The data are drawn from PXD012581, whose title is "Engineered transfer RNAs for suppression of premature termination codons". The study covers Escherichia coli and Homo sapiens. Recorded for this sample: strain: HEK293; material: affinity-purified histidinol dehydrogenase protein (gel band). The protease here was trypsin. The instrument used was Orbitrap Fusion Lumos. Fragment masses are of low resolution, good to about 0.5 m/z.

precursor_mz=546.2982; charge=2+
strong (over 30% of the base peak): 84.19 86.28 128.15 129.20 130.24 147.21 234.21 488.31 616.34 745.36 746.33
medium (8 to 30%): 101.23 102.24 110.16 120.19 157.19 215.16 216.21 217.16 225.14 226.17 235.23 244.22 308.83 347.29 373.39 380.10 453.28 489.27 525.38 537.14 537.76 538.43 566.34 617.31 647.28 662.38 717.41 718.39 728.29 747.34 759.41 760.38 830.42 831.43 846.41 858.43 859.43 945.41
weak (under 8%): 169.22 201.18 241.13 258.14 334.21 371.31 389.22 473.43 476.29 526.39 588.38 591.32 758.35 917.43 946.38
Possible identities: {"RMTVQELSK": "confident, 99%"}
Molecular formula: C45H82N14O15S
Calculated monoisotopic mass: 1090.5805 Da
Mass error: +1.3 ppm
Share of listed intensity explained: 58%
Bond coverage: 6 of 8
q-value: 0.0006
Source protein: Histidinol dehydrogenase (hisD, Q8X8T3)
Residues: 389-397
Taxon: Escherichia coli
Neutral mass: 1090.582 Da
Order not shown by the fragments: R1-T3
Fragment assignments: {"b6+": 745.36, "y2+": 234.21, "a1+": 129.20, "y1+": 147.21, "immonium L/I": 86.28, "b6+ M+1": 746.33, "b5+": 616.34, "b4+": 488.31, "y2-H2O+": 216.21, "b7+": 858.43, "a6+": 717.41, "y3+": 347.29, "b5++": 308.83, "b6++": 373.39, "b5+ M+1": 617.31, "b7+ M+1": 859.43, "b4+ M+1": 489.27, "b6-NH3+": 728.29, "b8+": 945.41, "b3-H2O+": 371.31, "b8+ M+1": 946.38, "y8-H2O+": 917.43, "b8++": 473.43, "b3+": 389.22, "y4+": 476.29, "a5+": 588.38}